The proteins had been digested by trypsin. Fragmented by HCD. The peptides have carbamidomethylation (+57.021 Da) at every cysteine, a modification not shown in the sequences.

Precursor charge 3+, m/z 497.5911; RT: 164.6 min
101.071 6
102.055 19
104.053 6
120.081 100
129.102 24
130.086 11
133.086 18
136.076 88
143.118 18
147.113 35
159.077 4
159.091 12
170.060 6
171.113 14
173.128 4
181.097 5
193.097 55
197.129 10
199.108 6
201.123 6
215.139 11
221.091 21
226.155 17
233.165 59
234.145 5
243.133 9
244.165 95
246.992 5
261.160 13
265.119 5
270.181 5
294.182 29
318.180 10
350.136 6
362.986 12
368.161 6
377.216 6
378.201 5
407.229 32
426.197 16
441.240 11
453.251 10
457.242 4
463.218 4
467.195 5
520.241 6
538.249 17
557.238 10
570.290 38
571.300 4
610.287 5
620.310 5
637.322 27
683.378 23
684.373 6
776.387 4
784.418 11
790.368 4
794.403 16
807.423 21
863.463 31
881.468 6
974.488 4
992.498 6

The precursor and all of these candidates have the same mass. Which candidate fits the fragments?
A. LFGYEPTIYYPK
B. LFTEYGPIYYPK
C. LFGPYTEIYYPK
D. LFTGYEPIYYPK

Select A (LFGYEPTIYYPK). Matched ions (b and y): 11 for A, 6 for B, 8 for C and 6 for D.

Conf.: 99%
Identified fragments: immonium F (120.081) | y_2+ (244.165) | immonium Y (136.076) | a_2+ (233.165) | GY-CO internal (193.097) | y_4+ (570.290) | y_1+ (147.113) | y_3+ (407.229) | y_7-H2O+ (863.463) | y_1-H2O+ (129.102) | y_5+ (683.378) | GY internal (221.091) | immonium E (102.055) | y_2-H2O+ (226.155) | PT-CO internal (171.113) | b_2+ (261.160) | y_6+ (784.418) | y_1-NH3+ (130.086) | TI internal (215.139) | y_7++ (441.240) | TI-H2O internal (197.129) | b_3+ (318.180) | PT internal (199.108) | y_8-H2O+ (992.498) | y_7+ (881.468) | GYE internal (350.136) | FGY internal (368.161) | b_5+ (610.287) | PT-H2O internal (181.097) | TIY internal (378.201) | b_7-H2O+ (790.368)